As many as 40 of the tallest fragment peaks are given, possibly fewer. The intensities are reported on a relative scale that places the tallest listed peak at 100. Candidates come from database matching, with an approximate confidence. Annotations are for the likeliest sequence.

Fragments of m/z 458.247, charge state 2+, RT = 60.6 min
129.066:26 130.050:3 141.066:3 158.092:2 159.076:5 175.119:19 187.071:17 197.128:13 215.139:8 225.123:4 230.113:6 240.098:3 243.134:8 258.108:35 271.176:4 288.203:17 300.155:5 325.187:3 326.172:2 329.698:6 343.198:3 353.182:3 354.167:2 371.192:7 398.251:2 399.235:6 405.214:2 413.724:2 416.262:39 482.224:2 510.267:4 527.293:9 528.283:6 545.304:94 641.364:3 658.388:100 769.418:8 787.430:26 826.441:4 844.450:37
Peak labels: 158.09 is y1-NH3; 175.12 is y1; 215.14 is int. EL-CO; 225.12 is int. EL-H2O; 230.11 is a2; 240.10 is b2-H2O; 243.13 is int. EL; 258.11 is b2; 271.18 is y2-NH3; 288.20 is y2; 329.70 is y5++; 343.20 is a3; 353.18 is b3-H2O; 354.17 is b3-NH3; 371.19 is b3; 399.24 is y3-H2O; 482.22 is b4-NH3; 527.29 is y4-H2O; 528.28 is y4-NH3; 545.30 is y4; 641.36 is y5-NH3; 658.39 is y5; 769.42 is y6-H2O; 787.43 is y6
Rank 1: QELQELR
Confidence: 75%
Runners-up: something unlisted, probability 25%
Neutral mass: 914.479 Da

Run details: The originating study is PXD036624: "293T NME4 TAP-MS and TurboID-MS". Sample source (organism): Homo sapiens. Sample conditions: strain: HEK293T; material: cells; treatment: bait: NME4. enzyme=trypsin. MS instrument: Q Exactive HF | fragmentation: HCD.